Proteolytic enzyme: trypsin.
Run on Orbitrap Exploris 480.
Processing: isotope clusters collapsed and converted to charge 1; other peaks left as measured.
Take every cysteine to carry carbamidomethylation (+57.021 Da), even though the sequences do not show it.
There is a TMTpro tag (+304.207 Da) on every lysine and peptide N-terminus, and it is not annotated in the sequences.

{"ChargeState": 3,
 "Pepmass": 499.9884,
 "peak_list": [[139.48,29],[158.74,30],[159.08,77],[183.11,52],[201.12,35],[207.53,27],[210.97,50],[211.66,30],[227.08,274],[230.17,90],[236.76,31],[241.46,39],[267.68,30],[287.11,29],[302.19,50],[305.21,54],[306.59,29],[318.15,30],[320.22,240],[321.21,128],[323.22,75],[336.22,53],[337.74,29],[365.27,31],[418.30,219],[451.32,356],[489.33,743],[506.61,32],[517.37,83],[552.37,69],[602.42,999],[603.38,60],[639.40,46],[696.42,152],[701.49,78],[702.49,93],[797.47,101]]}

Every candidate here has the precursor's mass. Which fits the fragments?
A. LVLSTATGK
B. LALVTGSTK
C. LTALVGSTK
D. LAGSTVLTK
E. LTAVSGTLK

Pick B, LALVTGSTK. For the b and y ions, the match counts are 3 for A, 9 for B, 5 for C, 4 for D and 2 for E.

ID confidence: 0.99
Labelled peaks: 451.32 [y1], 552.37 [y2], 639.40 [y3], 696.42 [y4], 797.47 [y5], 418.30 [b1], 489.33 [b2], 602.42 [b3], 701.49 [b4], 267.68 [y2-18^2+], 159.08 [internal TG], 183.11 [internal VT-18], 201.12 [internal VT], 305.21 [tag ion]